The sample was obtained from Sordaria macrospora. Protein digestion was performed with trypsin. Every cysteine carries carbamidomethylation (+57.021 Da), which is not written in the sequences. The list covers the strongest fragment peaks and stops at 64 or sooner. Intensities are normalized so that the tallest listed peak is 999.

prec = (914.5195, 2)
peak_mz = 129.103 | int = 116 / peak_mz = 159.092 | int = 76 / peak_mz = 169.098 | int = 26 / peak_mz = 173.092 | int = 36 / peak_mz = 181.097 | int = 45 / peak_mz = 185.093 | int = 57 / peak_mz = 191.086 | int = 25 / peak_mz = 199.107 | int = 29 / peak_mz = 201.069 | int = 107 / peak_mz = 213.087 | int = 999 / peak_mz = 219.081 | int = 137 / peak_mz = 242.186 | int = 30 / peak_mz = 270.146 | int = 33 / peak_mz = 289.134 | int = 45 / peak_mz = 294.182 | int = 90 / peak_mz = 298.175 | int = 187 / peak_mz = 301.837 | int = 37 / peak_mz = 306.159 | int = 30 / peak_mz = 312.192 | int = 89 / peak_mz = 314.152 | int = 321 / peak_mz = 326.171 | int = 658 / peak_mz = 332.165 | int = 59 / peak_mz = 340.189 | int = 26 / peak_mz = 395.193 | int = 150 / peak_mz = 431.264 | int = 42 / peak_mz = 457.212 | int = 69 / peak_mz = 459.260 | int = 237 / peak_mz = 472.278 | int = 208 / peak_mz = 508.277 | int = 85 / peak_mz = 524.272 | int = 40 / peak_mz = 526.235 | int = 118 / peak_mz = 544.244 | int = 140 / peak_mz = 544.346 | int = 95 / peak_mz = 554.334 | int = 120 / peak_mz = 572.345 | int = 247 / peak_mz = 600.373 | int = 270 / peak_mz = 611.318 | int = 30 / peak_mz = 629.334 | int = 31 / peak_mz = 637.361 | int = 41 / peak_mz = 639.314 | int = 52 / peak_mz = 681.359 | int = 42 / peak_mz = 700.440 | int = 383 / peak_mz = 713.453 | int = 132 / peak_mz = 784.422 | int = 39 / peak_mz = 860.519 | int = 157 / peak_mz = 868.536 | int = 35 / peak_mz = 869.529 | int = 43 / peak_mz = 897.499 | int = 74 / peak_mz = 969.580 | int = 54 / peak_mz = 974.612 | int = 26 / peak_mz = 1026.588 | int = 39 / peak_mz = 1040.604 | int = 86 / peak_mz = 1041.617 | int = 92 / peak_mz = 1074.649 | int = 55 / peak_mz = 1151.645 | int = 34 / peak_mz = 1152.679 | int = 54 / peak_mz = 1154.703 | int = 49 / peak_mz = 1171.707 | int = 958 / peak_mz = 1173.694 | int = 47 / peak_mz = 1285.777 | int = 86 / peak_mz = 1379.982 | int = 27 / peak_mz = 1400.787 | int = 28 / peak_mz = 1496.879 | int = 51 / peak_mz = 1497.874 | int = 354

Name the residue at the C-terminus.
Residue: leucine or isoleucine (L/I).

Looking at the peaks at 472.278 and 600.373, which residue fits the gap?
The two peaks differ by 128.095; this matches lysine (K), residue mass 128.095.

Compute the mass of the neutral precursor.
M = (m/z − 1.00728) × 2 = 1827.024 Da.

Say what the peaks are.
472.278 [y5], 600.373 [y6], 713.453 [y7], 860.519 [y8], 1074.649 [y10], 1171.707 [y11], 1496.879 [y14], 219.081 [b2], 332.165 [b3], 544.244 [b5], 1154.703 [y11-NH3], 201.069 [b2-H2O], 314.152 [b3-H2O], 526.235 [b5-H2O], 639.314 [b6-H2O], 191.086 [a2], 270.146 [int PAT], 294.182 [int IPT-H2O], 298.175 [int SIP], 312.192 [int IPT], 326.171 [int IPD], 459.260 [int PTLF], 524.272 [int PDIPT], 572.345 [int PTLFL], 637.361 [int PDIPTL], 700.440 [int PTLFLK]

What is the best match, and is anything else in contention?
- MSIPDIPTLFLKPATAL (near certain, 99%)

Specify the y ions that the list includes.
y5, y6, y7, y8, y10, y11 and y14.

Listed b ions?
b2, b3 and b5.

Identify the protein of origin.
Fumarylacetoacetase-like C-terminal domain-containing protein (SMACR_01852, A0A8S9A0D3), residues 94 to 110.